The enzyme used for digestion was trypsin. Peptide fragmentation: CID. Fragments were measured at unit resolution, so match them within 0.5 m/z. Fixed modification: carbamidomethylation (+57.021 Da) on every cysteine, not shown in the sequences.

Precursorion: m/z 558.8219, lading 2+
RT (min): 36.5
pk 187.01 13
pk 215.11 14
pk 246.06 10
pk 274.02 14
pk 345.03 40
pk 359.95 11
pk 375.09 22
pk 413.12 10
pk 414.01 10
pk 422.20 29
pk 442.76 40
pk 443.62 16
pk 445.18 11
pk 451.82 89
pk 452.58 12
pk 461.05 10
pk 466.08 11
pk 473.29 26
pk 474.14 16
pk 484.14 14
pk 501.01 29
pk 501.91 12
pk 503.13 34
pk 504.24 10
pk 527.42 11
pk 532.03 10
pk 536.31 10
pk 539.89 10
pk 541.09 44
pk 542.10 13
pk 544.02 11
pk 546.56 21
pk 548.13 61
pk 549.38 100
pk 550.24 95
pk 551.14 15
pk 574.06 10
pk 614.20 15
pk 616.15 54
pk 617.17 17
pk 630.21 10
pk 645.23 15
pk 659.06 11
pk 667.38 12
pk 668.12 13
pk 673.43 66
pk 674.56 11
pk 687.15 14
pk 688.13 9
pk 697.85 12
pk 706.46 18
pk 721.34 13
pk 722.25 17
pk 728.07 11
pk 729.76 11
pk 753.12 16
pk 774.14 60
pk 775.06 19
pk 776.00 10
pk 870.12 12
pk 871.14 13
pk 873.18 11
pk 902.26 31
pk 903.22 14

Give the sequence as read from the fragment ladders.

The 2+ precursor at m/z 558.8219 corresponds to a neutral mass of 1115.629 Da.

y series (read from the C-terminus; start 19.018, water plus a proton):
y2 274.02: +255.00 = a gap, perhaps R + V
y3 375.09: +101.07 = T
y4 503.13: +128.04 = K/Q
y5 616.15: +113.02 = L/I
y6 687.15: +71.00 = A
y7 774.14: +86.99 = S
y8 902.26: +128.12 = K/Q
From the last y ion to the intact peptide (MH+): 214.38 = a gap, perhaps D + V, or L/I + T

The b ions, taken from the N-terminus, build up from a proton (1.007):
b? 501.01: +500.00 = a gap, left open
b? 614.20: +113.19 = L/I

What the steps support is (214.38 Da)(K/Q)SAL(K/Q)T(255.00 Da); they leave the rest open. Leu and Ile weigh the same, so both are written L.

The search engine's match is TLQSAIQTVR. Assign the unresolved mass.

TL weighs 214.132, for the gap of 214.38.
VR weighs 255.170, for the gap of 255.00.
The whole peptide comes to 1115.630 Da, against 1115.629 measured.

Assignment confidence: very strong
Peak assignments: 274.02 = y2, 375.09 = y3, 503.13 = y4, 616.15 = y5, 687.15 = y6, 774.14 = y7, 902.26 = y8, 451.82 = y8++, 501.01 = b5, 614.20 = b6, 187.01 = a2, 549.38 = parent-H2O++, 501.91 = b5 M+1, 504.24 = y4 M+1, 617.17 = y5 M+1, 775.06 = y7 M+1, 903.22 = y8 M+1